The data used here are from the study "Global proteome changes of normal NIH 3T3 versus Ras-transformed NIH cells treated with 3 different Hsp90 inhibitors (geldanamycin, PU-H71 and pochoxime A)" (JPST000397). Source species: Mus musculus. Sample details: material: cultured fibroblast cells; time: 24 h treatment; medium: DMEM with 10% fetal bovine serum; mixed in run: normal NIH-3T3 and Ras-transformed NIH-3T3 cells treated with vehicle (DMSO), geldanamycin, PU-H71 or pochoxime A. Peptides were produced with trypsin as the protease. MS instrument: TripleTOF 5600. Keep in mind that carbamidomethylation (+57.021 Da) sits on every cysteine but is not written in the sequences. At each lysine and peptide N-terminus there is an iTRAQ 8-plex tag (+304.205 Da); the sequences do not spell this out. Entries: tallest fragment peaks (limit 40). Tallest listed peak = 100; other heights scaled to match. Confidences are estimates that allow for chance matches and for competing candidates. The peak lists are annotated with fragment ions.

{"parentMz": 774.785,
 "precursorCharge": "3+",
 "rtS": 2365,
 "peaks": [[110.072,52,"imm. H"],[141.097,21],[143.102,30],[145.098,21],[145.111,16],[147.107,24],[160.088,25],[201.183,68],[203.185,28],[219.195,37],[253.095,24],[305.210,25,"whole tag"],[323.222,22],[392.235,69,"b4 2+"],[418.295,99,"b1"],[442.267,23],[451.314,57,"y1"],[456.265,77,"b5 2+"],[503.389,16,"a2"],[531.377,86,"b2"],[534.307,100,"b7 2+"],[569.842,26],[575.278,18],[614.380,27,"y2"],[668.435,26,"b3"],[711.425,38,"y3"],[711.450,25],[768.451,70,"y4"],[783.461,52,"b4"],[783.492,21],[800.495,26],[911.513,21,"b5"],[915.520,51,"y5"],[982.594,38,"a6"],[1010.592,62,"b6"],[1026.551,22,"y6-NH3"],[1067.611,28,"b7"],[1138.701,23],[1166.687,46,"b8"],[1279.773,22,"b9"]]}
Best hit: LLHDQVGVIQFGPYK
Probability: 0.99
Could also be: -
Mods: only the fixed ones
Elemental formula: C95[13C]14H172N26[15N]2O27
Intensity explained: 69%
From protein: Coatomer subunit alpha (Copa, Q8CIE6)
Position in protein: 942-956
Order not fixed by the main ion series: none